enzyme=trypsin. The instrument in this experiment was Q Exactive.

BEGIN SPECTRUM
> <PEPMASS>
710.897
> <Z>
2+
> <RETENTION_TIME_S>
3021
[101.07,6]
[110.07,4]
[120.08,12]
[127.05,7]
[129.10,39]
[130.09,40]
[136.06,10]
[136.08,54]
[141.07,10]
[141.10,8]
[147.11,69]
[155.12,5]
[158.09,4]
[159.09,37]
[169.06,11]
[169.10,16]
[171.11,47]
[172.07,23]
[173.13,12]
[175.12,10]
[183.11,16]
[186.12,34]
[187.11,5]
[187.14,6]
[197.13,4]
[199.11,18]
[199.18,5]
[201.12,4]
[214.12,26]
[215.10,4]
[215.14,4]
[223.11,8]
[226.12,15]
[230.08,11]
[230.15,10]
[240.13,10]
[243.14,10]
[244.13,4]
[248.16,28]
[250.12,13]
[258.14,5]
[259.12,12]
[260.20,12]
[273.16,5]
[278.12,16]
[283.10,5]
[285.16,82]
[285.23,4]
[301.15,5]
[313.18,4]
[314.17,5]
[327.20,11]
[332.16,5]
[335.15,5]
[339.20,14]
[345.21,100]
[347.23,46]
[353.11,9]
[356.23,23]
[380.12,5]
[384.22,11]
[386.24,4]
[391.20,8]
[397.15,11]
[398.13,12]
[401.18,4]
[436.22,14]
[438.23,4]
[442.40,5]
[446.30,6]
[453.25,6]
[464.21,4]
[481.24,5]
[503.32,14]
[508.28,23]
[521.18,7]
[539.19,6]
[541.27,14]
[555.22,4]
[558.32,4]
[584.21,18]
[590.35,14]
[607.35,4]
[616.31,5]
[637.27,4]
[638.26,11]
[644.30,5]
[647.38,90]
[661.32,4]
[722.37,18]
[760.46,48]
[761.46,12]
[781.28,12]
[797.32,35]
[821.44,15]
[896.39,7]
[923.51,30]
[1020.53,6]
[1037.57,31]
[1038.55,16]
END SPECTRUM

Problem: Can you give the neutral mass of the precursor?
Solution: Take the m/z, subtract 1.00728, multiply what remains by 2, and you get 1419.779 Da.

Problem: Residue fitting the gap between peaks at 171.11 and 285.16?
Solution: The separation is 114.05, consistent with asparagine (N) at residue mass 114.04.

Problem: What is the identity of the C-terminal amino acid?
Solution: Lysine, i.e. K.

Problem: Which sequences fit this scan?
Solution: IGNVNYLGSGVSIK [99%]

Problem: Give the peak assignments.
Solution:
129.10	y1-H2O
130.09	y1-NH3
136.08	immonium Y
147.11	y1
171.11	b2
226.12	int. SGV-H2O
240.13	int. LGS-H2O
244.13	int. SGV
258.14	int. LGS
260.20	y2
285.16	b3
301.15	int. GSGV
347.23	y3
356.23	a4
384.22	b4
391.20	int. NYL
446.30	y4
481.24	b5-NH3
503.32	y5
590.35	y6
644.30	b6-NH3
647.38	y7
661.32	b6
760.46	y8
923.51	y9
1020.53	y10-NH3
1037.57	y10
Looks chimeric with: QGDNWVDVYPTK/2 at m/z 711.34, with y2 248.16, y3 345.21, y4 508.28, y6 722.37, y7 821.44